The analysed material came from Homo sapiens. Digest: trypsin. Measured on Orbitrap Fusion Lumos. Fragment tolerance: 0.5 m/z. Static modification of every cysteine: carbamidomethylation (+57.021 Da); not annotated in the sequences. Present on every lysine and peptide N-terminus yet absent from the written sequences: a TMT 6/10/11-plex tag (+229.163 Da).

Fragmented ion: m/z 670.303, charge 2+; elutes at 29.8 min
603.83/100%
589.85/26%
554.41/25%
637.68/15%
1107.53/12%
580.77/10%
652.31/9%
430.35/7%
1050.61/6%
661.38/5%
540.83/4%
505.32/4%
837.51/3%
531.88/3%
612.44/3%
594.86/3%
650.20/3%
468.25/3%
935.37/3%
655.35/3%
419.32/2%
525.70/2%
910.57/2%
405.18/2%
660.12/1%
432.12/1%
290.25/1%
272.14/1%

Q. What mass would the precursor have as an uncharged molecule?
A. From (m/z − 1.00728) × 2 we get 1338.591 Da.

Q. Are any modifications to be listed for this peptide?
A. Yes, it carries phosphorylation on S5.

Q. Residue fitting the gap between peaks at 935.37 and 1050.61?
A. Measured gap 115.24 versus residue mass 115.03: a match to aspartate (D).

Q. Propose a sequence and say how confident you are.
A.
#1 AEPQS[Phospho]LDGVD, probability 99%

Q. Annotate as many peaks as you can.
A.
290.25	y3
405.18	y4
910.57	y8
430.35	b2
655.35	b4
935.37	b6
1050.61	b7
1107.53	b8
272.14	y3-H2O
637.68	b4-H2O
837.51	b6-H3PO4
661.38	prec-H2O 2+

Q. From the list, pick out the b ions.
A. b2, b4, b6, b7 and b8.

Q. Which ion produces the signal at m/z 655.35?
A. That peak, m/z 655.35, is b4: the first 4 residues (AEPQ), charge 1+.